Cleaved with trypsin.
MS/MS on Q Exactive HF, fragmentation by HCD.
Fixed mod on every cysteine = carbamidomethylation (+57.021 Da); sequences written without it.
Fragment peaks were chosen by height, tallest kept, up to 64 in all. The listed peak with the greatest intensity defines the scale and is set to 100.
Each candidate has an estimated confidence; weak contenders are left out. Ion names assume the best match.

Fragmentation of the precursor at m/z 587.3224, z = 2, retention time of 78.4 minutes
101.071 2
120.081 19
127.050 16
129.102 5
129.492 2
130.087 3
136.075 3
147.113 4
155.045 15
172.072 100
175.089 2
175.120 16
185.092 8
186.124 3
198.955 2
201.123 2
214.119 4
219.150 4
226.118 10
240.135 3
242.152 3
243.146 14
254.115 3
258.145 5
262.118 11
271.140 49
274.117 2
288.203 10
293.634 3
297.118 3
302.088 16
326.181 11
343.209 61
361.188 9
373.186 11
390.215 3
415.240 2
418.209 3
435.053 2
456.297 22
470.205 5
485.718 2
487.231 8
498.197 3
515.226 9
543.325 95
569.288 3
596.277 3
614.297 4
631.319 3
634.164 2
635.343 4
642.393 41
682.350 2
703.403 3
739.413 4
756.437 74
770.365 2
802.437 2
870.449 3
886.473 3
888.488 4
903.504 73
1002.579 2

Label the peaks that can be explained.
175.120 y1 +R, 343.209 y3 +PA, 456.297 y4 +I, 543.325 y5 +S, 642.393 y6 +V, 756.437 y7 +N, 903.504 y8 +F, 1002.579 y9 +V, 172.072 b2 +GN, 271.140 b3 +V, 418.209 b4 +F, 631.319 b6 +NV, 326.181 y3-NH3, 739.413 y7-NH3, 886.473 y8-NH3, 155.045 b2-NH3, 254.115 b3-NH3, 515.226 b5-NH3, 614.297 b6-NH3, 243.146 a3, 390.215 a4, 186.124 int(NV-CO), 201.123 int(SI), 214.119 int(NV), 262.118 int(FN), 361.188 int(NVF), 120.081 imm. F

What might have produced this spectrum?
GNVFNVSIPAR (confidence 99%)